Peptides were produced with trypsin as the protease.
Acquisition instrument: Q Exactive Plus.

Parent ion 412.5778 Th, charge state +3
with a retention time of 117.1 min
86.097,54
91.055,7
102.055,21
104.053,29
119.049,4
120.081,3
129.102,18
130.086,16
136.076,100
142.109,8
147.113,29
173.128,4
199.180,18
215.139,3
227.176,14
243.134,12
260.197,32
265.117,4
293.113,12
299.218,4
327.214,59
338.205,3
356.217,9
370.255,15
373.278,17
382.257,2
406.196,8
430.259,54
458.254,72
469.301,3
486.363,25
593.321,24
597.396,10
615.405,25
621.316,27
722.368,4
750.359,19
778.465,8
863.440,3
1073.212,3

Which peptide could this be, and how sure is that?
RLGMYELLLK
Est. probability: 0.99
Could also be: none found

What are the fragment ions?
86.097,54 [L/I immonium]
91.055,7 [unassigned]
102.055,21 [E immonium]
104.053,29 [M immonium]
119.049,4 [unassigned]
120.081,3 [unassigned]
129.102,18 [y1-H2O]
130.086,16 [y1-NH3]
136.076,100 [Y immonium]
142.109,8 [unassigned]
147.113,29 [y1]
173.128,4 [unassigned]
199.180,18 [int(LL-CO)]
215.139,3 [int(EL-CO)]
227.176,14 [int(LL)]
243.134,12 [int(EL)]
260.197,32 [y2]
265.117,4 [int(YE-CO)]
293.113,12 [int(YE)]
299.218,4 [a3]
327.214,59 [b3]
338.205,3 [int(ELL-H2O)]
356.217,9 [int(ELL)]
370.255,15 [unassigned]
373.278,17 [y3]
382.257,2 [unassigned]
406.196,8 [int(YEL)]
430.259,54 [a4]
458.254,72 [b4]
469.301,3 [int(ELLL)]
486.363,25 [y4]
593.321,24 [a5]
597.396,10 [y5-H2O]
615.405,25 [y5]
621.316,27 [b5]
722.368,4 [a6]
750.359,19 [b6]
778.465,8 [y6]
863.440,3 [b7]
1073.212,3 [unassigned]

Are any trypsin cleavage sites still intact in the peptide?
1 skipped, after R1.

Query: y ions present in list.
y1, y2, y3, y4, y5 and y6.

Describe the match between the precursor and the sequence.
The computed m/z is 412.5775; the error is therefore +0.7 ppm.

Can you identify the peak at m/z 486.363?
You are looking at y4 at m/z 486.363, which corresponds to the last 4 residues (LLLK), charge 1+.